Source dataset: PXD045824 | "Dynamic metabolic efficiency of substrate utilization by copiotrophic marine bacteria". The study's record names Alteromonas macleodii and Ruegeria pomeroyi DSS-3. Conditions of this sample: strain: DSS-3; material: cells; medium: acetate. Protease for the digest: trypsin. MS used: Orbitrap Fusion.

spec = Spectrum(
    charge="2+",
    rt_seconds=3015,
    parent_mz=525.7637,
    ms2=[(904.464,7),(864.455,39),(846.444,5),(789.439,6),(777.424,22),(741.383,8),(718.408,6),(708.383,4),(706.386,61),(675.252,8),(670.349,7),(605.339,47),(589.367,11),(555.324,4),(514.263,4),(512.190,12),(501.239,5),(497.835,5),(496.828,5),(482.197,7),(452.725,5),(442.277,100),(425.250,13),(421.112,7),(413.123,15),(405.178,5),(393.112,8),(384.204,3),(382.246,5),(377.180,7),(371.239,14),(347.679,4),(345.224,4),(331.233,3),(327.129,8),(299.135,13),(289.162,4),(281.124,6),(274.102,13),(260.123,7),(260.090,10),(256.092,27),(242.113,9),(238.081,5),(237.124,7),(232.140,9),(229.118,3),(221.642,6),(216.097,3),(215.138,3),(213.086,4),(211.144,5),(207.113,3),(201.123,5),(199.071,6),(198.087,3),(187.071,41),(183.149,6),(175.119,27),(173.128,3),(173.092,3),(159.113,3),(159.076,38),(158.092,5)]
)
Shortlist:
#1 GESATYPIGR | 99%
Modifications: none; Elemental formula: C45H71N13O16; Monoisotopic mass: 1049.5142 Da; Bond coverage: 8 of 9; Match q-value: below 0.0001; Protein match: Fumarylacetoacetate hydrolase family protein (SPO3691, Q5LM73); Location: 18-27; Taxon: Ruegeria pomeroyi; Observed mass: 1049.513 Da; Residues the ladder does not order: G1-E2
Ions assigned:
| m/z | ion |
|---|---|
| 158.092 | y1-NH3 |
| 159.076 | a2 |
| 173.092 | int. AT |
| 175.119 | y1 |
| 183.149 | int. PI-CO |
| 187.071 | b2 |
| 211.144 | int. PI |
| 232.140 | y2 |
| 242.113 | int. SAT-H2O |
| 256.092 | b3-H2O |
| 260.123 | int. SAT |
| 274.102 | b3 |
| 327.129 | b4-H2O |
| 345.224 | y3 |
| 425.250 | y4-NH3 |
| 442.277 | y4 |
| 605.339 | y5 |
| 706.386 | y6 |
| 777.424 | y7 |
| 846.444 | y8-H2O |
| 864.455 | y8 |